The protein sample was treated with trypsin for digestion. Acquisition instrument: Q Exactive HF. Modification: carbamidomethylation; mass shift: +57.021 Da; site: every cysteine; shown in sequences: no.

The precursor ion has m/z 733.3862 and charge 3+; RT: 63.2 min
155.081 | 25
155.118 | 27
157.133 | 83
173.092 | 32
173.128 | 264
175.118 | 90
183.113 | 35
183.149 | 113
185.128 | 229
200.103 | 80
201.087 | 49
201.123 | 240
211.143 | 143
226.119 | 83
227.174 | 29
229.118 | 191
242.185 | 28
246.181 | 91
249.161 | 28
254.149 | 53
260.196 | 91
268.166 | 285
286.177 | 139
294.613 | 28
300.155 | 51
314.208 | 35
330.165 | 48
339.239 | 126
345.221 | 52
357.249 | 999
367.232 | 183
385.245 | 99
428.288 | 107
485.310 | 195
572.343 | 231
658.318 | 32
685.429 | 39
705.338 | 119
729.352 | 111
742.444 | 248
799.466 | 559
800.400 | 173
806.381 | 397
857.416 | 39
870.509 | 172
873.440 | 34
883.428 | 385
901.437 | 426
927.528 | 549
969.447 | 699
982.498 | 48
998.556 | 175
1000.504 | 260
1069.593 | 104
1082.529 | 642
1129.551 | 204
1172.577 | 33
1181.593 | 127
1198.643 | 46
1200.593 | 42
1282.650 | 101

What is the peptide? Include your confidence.
DGLRTDAATVEAAGAGGLSGAPLK [very strong]

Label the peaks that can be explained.
260.196 is y2, 357.249 is y3, 428.288 is y4, 485.310 is y5, 572.343 is y6, 685.429 is y7, 742.444 is y8, 799.466 is y9, 870.509 is y10, 927.528 is y11, 998.556 is y12, 1069.593 is y13, 1198.643 is y14, 658.318 is b6, 729.352 is b7, 800.400 is b8, 901.437 is b9, 1000.504 is b10, 1129.551 is b11, 1200.593 is b12, 857.416 is b19(2+), 242.185 is y2-H2O, 339.239 is y3-H2O, 883.428 is b9-H2O, 982.498 is b10-H2O, 873.440 is a9, 155.081 is internal AT-H2O, 173.092 is internal AT, 173.128 is internal TV-CO, 183.113 is internal TV-H2O, 183.149 is internal PL-CO, 200.103 is internal AAG, 201.087 is internal EA, 201.123 is internal TV, 211.143 is internal PL, 226.119 is internal GAP, 229.118 is internal VE, 300.155 is internal VEA, 330.165 is internal TVE
Probable second peptide in the scan: LATVLYTCAEGLR [z=2] - 175.118 is y1, 185.128 is b2, 286.177 is b3, 385.245 is b4, 705.338 is y6, 806.381 is y7, 969.447 is y8, 1082.529 is y9, 1181.593 is y10, 1282.650 is y11